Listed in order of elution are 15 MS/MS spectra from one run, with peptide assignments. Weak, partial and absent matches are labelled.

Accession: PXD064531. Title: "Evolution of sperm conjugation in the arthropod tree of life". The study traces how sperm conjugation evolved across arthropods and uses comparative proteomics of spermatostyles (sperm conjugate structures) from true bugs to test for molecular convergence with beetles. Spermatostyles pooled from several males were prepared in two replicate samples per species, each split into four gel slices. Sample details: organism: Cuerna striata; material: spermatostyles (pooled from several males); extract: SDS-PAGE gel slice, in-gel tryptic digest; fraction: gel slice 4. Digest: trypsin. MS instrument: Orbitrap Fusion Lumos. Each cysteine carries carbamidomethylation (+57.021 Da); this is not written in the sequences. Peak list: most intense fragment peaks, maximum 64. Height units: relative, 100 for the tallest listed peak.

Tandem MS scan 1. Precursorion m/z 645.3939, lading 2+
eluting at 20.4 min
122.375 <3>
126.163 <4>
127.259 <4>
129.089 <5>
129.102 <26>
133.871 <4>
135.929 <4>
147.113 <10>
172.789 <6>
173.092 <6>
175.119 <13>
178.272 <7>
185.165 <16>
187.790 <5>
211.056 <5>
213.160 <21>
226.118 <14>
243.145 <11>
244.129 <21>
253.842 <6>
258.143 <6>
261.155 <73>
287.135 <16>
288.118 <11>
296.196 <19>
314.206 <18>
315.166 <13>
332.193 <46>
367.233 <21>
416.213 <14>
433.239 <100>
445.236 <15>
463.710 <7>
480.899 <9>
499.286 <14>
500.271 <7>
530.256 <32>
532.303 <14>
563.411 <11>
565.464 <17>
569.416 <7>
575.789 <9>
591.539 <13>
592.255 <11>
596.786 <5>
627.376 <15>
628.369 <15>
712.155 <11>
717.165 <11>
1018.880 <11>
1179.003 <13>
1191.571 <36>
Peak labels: none
Match: unassigned

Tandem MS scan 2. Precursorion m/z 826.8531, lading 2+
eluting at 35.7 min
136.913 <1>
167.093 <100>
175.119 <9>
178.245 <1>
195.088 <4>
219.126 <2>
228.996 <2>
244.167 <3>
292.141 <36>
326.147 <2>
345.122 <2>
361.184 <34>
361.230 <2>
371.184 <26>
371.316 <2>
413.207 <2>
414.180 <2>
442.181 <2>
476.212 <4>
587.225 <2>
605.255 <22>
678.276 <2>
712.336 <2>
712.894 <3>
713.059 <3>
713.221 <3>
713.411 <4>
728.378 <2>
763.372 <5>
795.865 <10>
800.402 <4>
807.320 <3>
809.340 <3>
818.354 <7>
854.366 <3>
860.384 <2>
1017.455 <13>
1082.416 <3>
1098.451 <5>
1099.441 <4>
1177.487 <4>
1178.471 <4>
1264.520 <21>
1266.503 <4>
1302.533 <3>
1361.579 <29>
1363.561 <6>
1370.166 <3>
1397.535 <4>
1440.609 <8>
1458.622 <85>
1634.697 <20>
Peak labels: none
Match: unknown

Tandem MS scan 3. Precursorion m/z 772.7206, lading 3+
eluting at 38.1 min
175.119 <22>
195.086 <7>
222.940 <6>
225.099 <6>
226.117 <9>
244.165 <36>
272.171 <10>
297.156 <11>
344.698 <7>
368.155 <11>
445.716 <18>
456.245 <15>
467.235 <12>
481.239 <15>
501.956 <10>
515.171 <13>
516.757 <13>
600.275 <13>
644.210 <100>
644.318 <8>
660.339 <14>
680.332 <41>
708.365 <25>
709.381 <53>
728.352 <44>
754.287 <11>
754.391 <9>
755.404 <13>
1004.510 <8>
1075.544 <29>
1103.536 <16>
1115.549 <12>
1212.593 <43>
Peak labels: none
Match: no reliable match

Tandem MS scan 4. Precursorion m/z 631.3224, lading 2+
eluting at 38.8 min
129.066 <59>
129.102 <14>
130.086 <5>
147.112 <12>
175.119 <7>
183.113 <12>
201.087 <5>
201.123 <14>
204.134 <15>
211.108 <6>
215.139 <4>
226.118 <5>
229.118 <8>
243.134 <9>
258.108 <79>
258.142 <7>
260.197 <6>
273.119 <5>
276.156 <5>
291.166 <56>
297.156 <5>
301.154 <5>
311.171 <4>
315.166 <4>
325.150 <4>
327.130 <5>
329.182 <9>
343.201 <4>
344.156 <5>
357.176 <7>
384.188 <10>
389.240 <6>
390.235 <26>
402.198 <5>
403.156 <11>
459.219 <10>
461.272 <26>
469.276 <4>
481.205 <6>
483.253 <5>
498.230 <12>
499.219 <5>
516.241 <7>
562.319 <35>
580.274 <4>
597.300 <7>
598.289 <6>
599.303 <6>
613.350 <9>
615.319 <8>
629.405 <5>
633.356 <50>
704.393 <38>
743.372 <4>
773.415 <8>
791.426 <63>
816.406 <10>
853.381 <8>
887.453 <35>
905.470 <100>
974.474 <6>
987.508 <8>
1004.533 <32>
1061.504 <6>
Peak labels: 147.112 (y1+ +K), 204.134 (y2+ +G), 201.123 (b2+ +IS), 315.166 (b3+ +N), 402.198 (b4+ +S), 129.102 (y1-H2O+), 130.086 (y1-NH3+), 183.113 (b2-H2O+), 297.156 (b3-H2O+), 384.188 (b4-H2O+)
Match: ISNSISENNVGK
Conf.: 80%
Lower-ranked matches: other, probability 20%

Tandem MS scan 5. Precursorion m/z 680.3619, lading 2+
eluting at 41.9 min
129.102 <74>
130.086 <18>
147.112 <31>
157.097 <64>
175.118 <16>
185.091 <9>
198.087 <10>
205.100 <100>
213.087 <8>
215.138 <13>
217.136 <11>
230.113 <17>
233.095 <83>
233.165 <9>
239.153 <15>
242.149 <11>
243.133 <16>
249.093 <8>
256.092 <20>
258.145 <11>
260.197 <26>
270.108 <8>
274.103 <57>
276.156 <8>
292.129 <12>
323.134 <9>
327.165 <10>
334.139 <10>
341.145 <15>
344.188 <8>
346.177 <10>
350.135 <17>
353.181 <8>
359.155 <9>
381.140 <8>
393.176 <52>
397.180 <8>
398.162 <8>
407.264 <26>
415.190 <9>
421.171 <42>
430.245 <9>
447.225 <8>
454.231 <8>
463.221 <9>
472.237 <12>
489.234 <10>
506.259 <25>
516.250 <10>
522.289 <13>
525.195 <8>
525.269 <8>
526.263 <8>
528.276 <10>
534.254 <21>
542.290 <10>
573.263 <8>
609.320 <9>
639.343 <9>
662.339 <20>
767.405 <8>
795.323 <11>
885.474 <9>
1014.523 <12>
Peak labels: none
Match: no confident match

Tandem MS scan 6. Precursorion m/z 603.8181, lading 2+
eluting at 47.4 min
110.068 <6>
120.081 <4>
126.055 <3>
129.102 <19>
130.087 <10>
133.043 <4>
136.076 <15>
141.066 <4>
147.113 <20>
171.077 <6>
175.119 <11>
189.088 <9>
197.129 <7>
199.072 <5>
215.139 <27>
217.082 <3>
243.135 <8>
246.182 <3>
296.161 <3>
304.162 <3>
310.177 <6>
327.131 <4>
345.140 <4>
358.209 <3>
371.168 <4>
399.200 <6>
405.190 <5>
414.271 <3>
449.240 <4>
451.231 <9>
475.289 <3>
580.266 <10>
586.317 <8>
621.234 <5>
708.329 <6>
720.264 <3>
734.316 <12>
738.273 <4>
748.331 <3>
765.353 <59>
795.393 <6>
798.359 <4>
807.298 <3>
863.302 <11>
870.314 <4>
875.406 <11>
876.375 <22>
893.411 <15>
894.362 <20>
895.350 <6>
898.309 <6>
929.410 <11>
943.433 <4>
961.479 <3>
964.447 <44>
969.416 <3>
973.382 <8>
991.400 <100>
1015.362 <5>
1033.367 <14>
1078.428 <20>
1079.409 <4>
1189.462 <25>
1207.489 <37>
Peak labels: 147.113 (y1+ +K), 246.182 (y2+ +V), 475.289 (y4+ +TQ), 129.102 (y1-H2O+), 130.087 (y1-NH3+), 405.190 (b4-NH3+), 943.433 (b8-H2O+), 110.068 (imm H), 120.081 (imm F), 136.076 (imm Y)
Match: QGVHFYTQVK
Conf.: 50%
Lower-ranked matches: other, probability 50%

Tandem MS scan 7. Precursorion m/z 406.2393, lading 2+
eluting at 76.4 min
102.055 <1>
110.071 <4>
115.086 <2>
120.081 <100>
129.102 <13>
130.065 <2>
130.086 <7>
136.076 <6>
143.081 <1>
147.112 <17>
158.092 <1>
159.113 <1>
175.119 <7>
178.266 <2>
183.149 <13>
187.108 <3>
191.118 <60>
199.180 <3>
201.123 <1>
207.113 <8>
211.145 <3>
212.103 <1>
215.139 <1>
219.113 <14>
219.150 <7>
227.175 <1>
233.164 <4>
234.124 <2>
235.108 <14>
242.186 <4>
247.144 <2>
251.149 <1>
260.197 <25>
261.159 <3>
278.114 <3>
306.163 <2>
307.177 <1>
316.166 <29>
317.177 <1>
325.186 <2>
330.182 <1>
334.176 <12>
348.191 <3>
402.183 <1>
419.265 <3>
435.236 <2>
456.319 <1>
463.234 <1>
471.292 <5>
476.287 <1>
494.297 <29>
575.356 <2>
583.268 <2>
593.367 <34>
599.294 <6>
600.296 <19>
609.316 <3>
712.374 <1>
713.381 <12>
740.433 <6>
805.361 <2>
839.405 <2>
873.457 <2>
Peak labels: none
Match: unassigned

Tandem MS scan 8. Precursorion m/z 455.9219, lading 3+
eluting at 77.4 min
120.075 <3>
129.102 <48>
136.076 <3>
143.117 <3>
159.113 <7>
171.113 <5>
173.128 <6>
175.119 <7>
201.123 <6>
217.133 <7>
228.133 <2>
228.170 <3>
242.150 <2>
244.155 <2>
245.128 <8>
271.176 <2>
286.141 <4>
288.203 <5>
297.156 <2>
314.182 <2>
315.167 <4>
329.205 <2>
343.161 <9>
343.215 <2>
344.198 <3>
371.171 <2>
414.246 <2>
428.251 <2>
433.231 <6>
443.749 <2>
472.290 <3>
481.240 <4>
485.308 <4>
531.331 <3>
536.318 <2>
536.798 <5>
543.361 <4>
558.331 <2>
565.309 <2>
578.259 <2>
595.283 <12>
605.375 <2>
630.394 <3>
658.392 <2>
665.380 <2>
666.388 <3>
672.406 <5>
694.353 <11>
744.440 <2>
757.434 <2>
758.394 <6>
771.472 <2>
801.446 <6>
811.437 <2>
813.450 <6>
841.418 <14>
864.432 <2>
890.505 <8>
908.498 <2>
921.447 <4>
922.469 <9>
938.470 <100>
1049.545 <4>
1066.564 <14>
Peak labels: 481.240 (y4+), 595.283 (y5+ +N), 841.418 (y7+ +VF), 242.150 (b2+ +IQ), 771.472 (b7+), 129.102 (y1-H2O+), 578.259 (y5-NH3+), 136.076 (imm Y)
Match: IQAVLVFNNYGK
Conf.: 35%
Lower-ranked matches: IQAVLFVNNYGK, probability 10%; other, probability 55%

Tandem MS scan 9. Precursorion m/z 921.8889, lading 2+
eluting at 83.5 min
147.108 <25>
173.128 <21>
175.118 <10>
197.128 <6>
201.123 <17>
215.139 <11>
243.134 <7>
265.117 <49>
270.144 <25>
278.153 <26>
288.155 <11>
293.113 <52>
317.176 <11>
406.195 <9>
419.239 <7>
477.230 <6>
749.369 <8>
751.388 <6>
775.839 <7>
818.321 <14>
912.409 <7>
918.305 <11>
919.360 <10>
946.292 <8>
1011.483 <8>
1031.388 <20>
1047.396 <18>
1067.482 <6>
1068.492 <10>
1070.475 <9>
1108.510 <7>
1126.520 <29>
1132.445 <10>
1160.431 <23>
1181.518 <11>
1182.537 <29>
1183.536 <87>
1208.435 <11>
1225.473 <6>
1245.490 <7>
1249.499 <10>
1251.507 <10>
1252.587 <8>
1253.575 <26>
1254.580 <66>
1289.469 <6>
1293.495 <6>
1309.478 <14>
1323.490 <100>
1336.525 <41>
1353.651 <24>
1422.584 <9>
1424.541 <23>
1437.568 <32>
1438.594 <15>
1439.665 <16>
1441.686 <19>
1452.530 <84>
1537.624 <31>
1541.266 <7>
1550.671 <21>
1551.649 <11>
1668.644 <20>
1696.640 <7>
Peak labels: none
Match: unknown

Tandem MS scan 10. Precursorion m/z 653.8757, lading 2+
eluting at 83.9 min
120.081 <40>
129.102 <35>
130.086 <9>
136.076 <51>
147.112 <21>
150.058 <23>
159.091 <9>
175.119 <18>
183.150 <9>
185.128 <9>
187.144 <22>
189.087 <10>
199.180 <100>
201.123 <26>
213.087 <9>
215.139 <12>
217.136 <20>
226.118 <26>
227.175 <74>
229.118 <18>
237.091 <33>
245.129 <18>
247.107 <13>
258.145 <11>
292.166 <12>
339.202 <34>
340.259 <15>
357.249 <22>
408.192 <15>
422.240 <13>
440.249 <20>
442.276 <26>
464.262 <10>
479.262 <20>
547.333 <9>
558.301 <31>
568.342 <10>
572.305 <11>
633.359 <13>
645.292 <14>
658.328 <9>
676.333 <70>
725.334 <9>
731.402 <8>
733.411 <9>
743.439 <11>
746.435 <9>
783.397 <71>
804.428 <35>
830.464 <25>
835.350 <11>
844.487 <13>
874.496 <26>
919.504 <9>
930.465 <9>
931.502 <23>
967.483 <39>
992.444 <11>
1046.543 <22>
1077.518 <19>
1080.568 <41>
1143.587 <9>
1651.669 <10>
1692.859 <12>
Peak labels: none
Match: no confident match

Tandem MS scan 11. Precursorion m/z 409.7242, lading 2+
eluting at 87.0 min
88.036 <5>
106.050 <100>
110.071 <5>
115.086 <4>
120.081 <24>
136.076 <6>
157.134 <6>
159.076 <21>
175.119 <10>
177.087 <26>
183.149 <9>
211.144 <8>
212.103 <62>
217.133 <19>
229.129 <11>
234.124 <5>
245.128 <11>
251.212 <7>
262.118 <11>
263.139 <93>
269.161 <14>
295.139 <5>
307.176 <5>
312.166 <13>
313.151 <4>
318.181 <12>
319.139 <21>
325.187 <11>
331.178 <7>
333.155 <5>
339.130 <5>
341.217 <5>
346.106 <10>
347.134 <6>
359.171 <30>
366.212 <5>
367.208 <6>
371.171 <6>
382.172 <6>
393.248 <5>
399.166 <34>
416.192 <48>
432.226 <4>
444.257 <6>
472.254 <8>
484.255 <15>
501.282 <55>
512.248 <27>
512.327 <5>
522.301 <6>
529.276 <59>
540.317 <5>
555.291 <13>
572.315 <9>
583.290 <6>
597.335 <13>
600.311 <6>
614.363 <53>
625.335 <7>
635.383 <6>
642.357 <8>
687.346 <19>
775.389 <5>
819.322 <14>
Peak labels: 106.050 (y1+ +S), 177.087 (y2+ +A), 211.144 (b2+ +LP), 325.187 (b3+ +N), 472.254 (b4+ +F), 529.276 (b5+ +G), 642.357 (b6+ +L), 159.076 (y2-H2O+), 687.346 (y7-H2O+), 307.176 (b3-H2O+), 512.248 (b5-NH3+), 625.335 (b6-NH3+), 183.149 (a2+), 444.257 (a4+), 501.282 (a5+), 614.363 (a6+), 318.181 (FGL internal), 319.139 (NFG internal), 359.171 (PNF internal), 416.192 (PNFG internal), 432.226 (NFGL internal), 600.311 (PNFGLA internal), 120.081 (imm F)
Match: LPNFGLAS
Conf.: 90%
Monoisotopic mass: 817.4334 Da; Mass error: +0.5 ppm; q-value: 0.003

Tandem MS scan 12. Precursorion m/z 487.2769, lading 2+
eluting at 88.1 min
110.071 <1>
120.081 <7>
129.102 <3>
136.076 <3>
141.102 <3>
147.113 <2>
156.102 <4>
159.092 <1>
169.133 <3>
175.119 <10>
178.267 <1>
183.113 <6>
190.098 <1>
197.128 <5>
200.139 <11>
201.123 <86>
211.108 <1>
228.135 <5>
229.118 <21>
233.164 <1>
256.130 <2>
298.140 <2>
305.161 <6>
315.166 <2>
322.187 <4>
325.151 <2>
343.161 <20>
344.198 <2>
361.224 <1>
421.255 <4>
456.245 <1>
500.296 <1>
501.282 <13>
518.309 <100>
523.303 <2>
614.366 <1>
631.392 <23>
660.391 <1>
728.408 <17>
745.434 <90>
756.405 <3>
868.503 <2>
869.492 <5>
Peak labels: 175.119 (y1+ +R), 322.187 (y2+ +F), 421.255 (y3+ +V), 518.309 (y4+ +P), 631.392 (y5+ +L), 745.434 (y6+ +N), 229.118 (b2+ +DI), 343.161 (b3+ +N), 456.245 (b4+ +L), 305.161 (y2-NH3+), 500.296 (y4-H2O+), 501.282 (y4-NH3+), 614.366 (y5-NH3+), 728.408 (y6-NH3+), 211.108 (b2-H2O+), 325.151 (b3-H2O+), 201.123 (a2+), 315.166 (a3+), 169.133 (PV-CO internal), 197.128 (PV internal), 200.139 (IN-CO internal), 228.135 (IN internal), 344.198 (PVF internal), 120.081 (imm F)
Match: DINLPVFR
Conf.: 98%
Monoisotopic mass: 972.5393 Da; Mass error: -0.0 ppm; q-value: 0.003

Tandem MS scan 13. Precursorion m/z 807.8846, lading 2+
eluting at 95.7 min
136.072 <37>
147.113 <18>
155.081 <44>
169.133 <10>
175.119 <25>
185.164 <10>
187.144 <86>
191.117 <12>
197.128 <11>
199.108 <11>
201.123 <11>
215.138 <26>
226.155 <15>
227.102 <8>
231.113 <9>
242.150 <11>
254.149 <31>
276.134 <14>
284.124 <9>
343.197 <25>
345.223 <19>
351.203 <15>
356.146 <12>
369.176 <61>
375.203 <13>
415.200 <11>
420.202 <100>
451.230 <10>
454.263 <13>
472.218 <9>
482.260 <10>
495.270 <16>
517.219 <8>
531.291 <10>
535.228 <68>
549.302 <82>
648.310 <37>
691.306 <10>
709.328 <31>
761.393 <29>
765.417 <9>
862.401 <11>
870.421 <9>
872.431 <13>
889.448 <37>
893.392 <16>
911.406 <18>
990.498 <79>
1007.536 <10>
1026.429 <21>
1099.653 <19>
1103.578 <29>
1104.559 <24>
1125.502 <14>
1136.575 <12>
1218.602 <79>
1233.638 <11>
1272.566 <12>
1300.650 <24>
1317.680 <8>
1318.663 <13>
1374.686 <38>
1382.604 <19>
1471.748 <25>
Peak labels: none
Match: not identified

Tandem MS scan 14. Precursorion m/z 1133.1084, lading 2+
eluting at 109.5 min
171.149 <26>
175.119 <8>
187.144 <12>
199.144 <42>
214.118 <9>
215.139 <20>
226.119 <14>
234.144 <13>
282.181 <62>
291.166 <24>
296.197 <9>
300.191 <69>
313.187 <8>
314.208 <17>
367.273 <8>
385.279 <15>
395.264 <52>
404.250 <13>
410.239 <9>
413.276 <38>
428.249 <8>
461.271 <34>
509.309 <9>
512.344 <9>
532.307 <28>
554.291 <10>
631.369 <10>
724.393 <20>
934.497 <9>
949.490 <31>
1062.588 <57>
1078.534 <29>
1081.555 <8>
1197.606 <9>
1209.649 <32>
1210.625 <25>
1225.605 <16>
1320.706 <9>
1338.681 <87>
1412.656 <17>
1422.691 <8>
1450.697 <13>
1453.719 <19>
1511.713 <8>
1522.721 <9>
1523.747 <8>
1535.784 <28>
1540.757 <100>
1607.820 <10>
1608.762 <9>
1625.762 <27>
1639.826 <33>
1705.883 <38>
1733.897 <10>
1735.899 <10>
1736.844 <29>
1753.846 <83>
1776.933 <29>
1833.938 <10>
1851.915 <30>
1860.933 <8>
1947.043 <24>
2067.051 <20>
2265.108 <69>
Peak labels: none
Match: unknown

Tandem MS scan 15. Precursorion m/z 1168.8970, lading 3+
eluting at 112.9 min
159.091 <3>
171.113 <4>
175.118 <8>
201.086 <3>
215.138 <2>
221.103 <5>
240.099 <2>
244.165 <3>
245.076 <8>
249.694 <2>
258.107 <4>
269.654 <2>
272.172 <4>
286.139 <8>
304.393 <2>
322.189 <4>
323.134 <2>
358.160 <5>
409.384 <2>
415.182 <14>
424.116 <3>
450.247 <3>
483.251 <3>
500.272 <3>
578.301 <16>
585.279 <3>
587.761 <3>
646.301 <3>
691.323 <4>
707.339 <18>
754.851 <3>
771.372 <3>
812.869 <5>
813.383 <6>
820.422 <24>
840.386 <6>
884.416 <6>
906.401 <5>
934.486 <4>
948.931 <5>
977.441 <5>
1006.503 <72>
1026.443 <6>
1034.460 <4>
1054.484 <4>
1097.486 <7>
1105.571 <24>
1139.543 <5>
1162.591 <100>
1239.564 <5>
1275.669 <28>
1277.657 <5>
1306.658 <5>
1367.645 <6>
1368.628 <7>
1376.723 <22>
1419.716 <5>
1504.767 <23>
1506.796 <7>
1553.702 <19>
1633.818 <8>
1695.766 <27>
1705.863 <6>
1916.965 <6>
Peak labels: none
Match: unassigned